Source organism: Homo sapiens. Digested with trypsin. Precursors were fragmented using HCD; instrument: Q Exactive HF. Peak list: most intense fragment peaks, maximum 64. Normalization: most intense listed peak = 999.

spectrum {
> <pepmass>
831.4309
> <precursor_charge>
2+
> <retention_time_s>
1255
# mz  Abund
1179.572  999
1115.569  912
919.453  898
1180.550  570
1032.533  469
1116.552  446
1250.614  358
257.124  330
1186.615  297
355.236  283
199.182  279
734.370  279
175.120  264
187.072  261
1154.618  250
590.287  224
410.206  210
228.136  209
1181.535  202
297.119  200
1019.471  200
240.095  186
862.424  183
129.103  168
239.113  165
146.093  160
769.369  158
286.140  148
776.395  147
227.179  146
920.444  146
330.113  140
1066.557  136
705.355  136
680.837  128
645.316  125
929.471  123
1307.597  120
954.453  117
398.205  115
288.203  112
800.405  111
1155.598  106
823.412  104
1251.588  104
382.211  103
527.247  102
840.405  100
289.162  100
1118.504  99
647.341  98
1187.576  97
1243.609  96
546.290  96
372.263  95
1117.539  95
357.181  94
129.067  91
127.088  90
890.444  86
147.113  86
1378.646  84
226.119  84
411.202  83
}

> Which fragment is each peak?
- y10, 1179.572
- y10-CH4SO, 1115.569
- b3, 355.236
- a2, 199.182
- y1, 175.120
- y10^2+, 590.287
- y6, 769.369
- b2, 227.179
- y11-H2O^2+, 645.316
- y11, 1307.597
- y8, 954.453
- y7, 840.405
- y2, 289.162
- int PQNA, 411.202

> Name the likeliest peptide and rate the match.
LIQQPQNASM(+15.99)FVNR (0.99)

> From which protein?
4-aminobutyrate aminotransferase, mitochondrial (ABAT, P80404), residues 115 to 128.

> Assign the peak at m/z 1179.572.
Ion: y10. m/z: 1179.572. Corresponds to the last 10 residues (PQNASMFVNR), charge 1+.

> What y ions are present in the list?
y1, y2, y6, y7, y8, y10 and y11.

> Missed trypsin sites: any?
None.